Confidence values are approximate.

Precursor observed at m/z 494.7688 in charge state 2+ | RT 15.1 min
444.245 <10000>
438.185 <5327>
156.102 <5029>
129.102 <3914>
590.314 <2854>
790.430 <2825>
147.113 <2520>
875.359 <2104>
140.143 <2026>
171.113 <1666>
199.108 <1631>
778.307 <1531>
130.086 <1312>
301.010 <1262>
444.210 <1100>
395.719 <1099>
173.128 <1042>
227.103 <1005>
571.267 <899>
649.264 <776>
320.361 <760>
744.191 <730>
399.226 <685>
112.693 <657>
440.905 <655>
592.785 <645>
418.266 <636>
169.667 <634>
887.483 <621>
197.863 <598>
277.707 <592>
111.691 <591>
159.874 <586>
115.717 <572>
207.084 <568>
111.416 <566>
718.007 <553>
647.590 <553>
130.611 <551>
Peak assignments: y1 +K 147.113; y4 +ATV 418.266; y6 +GD 590.314; y7 +K[+72.0211] 790.430; y7^2+ 395.719; y8 +P 887.483; y8^2+ 444.245; b2 +TP 199.108; b3 +K[+72.0211] 399.226; b5 +GD 571.267; y1-18 129.102; y1-17 130.086; a2 171.113; K[+72.0211]GDA internal 444.210
Potential peptides:
- TPK[+72.0211]GDATVK (prob. 90%)
Mods: lactylation on K3 | Molecular formula: C42H73N11O16 | Mass error: -0.6 ppm | Intensity explained: 51% | Cleavages seen: 5 of 8

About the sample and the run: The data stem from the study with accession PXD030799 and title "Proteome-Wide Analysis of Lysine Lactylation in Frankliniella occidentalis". Biological source: Frankliniella sp. BIOUG14947-G11. Conditions of this sample: material: whole insect; extract: anti-lactyllysine immunoaffinity enrichment. Digested with trypsin. Fragment spectra were generated by HCD and measured on Q Exactive HF.